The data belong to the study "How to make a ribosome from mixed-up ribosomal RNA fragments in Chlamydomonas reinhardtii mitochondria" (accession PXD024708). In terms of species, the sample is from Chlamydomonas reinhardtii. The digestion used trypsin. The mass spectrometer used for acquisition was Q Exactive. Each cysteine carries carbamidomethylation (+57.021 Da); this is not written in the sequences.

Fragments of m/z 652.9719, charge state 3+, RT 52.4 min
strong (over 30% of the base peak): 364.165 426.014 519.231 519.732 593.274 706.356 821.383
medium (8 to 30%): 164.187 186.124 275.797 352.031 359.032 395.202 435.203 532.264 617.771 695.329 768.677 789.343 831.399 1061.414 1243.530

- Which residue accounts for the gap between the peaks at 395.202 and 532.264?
  The spacing comes out at 137.062. That corresponds to histidine (H), residue mass 137.059.

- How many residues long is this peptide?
  A total of 19 residues.

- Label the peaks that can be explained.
  364.165: y3; 435.203: y4; 593.274: y6; 706.356: y7; 821.383: y8; 395.202: b4; 532.264: b5; 695.329: b6; 519.231: b10 2+; 186.124: y2-H2O; 617.771: b12-NH3 2+; 519.732: b10 2+ M+1

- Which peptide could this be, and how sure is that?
  TGVHHYGGNNVDLGTACGK (confident)

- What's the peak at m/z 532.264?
  It is b5 at m/z 532.264: the first 5 residues (TGVHH), charge 1+.

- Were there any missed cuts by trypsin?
  No site was missed.